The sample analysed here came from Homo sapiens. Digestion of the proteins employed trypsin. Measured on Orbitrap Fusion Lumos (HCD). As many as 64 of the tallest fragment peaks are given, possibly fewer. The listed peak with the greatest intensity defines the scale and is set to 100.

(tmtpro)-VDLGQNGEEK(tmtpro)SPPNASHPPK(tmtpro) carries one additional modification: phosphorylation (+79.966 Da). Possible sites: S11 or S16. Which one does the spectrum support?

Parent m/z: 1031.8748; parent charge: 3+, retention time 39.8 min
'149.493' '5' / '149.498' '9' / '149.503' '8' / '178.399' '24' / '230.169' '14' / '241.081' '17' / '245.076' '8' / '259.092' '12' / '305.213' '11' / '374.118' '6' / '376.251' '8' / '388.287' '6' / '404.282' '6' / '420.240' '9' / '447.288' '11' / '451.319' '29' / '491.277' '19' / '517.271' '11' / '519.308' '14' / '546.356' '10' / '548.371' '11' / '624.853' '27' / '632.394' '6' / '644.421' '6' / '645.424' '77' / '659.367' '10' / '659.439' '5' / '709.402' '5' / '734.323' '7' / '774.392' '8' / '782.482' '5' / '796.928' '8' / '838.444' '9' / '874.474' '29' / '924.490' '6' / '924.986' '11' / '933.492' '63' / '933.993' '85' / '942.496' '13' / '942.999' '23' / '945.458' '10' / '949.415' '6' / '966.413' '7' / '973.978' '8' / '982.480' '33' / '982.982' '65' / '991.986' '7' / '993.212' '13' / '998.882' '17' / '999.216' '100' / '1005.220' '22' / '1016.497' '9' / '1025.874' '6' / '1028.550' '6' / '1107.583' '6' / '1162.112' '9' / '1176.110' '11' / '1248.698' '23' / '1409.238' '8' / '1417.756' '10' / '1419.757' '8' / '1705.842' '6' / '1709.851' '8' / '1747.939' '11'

Agreement with y9++ at 624.853 and y9 at 1248.698 is found for S11 but not for S16. The modification is located at S11, i.e. (tmtpro)-VDLGQNGEEK(tmtpro)S(ph)PPNASHPPK(tmtpro).

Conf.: confident, 99%
Assigned peaks: {"intact tag": 305.213, "b1": 404.282, "y1": 451.319, "b2": 519.308, "y2": 548.371, "y9++": 624.853, "b3": 632.394, "y3": 645.424, "y10-H3PO4++": 659.367, "y4": 782.482, "b11-H3PO4++": 874.474, "p-H3PO4+++": 999.216, "p-H2O+++": 1025.874, "b14-H3PO4++": 1028.550, "b16-H3PO4++": 1107.583, "b17-H3PO4++": 1176.110, "y9": 1248.698, "b11-H3PO4": 1747.939}